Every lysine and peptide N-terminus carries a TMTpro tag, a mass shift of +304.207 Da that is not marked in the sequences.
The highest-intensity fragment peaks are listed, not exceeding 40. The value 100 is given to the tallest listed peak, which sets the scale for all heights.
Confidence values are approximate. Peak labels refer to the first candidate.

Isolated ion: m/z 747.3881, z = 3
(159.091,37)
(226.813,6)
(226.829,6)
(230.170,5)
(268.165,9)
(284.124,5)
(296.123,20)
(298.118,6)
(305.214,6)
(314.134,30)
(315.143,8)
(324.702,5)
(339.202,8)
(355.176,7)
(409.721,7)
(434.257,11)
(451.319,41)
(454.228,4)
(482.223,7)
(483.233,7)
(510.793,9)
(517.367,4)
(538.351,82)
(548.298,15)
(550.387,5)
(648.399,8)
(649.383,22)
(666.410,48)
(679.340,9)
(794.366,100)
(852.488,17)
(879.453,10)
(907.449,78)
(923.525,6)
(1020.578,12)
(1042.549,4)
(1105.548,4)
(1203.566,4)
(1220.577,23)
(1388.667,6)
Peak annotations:
m/z 159.091: imm. W
m/z 284.124: int DPA
m/z 296.123: int PTD-H2O
m/z 305.214: intact tag
m/z 314.134: int PTD
m/z 315.143: int WQ
m/z 324.702: y3-H2O^2+
m/z 355.176: int PAW
m/z 434.257: b1
m/z 451.319: y1
m/z 482.223: int PTDPA
m/z 483.233: int PAWQ
m/z 510.793: y6^2+
m/z 538.351: y2
m/z 548.298: b2
m/z 648.399: y3-H2O
m/z 649.383: y3-NH3
m/z 666.410: y3
m/z 679.340: b3
m/z 794.366: b4
m/z 852.488: y4
m/z 879.453: a5
m/z 907.449: b5
m/z 923.525: y5
m/z 1020.578: y6
m/z 1105.548: b7
m/z 1220.577: b8
m/z 1388.667: b10
Best candidate: ENMDLPTDPAWQSK (confidence 99%)
Formula: C86[13C]14H156N20[15N]4O31S
Precursor mass error: -0.7 ppm
Share of listed intensity explained: 90%
Bond coverage: 12 of 13
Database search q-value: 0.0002
Protein match: Glutamate--tRNA ligase (gltX, Q6MKR6)
Organism: Bdellovibrio bacteriovorus
Order taken from the database: P6-T7

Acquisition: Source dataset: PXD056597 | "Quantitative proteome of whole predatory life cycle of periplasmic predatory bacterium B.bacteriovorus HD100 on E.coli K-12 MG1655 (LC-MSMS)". The analysed material came from Bdellovibrio bacteriovorus HD100. The sample: strain: HD100 and K-12 MG1655; material: cell pellet; genotype: wild type; medium: Ca/HEPES buffer. The proteins underwent trypsin digestion. Tandem mass spectra were obtained on Orbitrap Fusion Lumos.